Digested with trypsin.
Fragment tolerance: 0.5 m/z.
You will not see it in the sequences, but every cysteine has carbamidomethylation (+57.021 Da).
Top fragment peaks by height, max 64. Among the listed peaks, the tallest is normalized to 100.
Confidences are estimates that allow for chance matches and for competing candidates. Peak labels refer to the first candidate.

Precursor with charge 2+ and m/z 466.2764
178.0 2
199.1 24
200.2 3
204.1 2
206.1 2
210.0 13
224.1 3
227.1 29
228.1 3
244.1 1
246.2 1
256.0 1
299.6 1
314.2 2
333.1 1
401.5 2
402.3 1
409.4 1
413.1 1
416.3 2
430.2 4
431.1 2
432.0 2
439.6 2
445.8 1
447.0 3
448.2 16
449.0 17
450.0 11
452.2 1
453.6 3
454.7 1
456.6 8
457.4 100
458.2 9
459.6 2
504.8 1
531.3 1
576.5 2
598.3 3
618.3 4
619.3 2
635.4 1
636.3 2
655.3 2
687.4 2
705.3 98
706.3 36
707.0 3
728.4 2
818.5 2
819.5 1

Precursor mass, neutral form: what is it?
930.538 Da, obtained as 2 × (m/z − 1.00728).

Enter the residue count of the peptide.
It contains 9 residues.

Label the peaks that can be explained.
y6 618.3, y7 +S 705.3, y8 +L 818.5, b2 +LL 227.1, b3 +S 314.2, b6-NH3 598.3, a2 199.1, precursor-H2O++ 457.4, y6 isotope 619.3, y7 isotope 706.3, y8 isotope 819.5

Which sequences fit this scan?
LLSSDVLGK (prob. 99%)

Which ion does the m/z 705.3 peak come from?
The ion observed at m/z 705.3 is y7. It represents the last 7 residues (SSDVLGK), charge 1+.

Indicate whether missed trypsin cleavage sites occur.
Zero.

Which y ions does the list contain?
y6, y7 and y8.